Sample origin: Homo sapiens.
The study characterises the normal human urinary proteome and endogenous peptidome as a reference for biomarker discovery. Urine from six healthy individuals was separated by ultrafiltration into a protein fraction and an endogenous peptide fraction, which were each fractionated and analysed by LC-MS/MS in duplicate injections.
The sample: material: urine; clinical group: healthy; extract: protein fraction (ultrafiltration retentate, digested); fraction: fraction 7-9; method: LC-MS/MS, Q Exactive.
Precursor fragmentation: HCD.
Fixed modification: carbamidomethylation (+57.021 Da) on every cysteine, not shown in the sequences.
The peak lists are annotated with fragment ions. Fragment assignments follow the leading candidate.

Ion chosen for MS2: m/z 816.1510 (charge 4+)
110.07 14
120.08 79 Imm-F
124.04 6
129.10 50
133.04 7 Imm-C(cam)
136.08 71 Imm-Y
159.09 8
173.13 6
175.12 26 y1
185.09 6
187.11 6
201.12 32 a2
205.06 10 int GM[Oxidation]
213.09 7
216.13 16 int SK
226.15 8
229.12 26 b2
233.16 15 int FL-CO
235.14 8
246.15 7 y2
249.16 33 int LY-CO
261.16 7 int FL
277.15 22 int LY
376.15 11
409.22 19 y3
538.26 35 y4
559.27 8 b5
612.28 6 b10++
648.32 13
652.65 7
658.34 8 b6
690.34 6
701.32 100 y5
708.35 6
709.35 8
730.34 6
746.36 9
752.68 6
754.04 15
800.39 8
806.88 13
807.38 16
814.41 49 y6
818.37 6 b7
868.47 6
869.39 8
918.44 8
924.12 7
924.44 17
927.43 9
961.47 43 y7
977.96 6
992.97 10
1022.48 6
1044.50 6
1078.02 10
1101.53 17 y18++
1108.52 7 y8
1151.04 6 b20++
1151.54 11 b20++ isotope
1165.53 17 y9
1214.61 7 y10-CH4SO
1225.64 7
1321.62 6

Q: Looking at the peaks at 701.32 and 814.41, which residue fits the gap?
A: gap=113.09; residue=leucine or isoleucine (L/I); residue mass=113.08

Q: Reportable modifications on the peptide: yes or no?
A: Yes (oxidation on M20).

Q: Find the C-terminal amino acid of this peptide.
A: Arginine, symbol R.

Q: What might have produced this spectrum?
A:
* VESKDVCKNYAEAKDVFLGM[Oxidation]FLYEYAR, probability 0.90

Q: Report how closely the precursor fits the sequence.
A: Against the calculated m/z of 816.1453, the error is +6.9 ppm.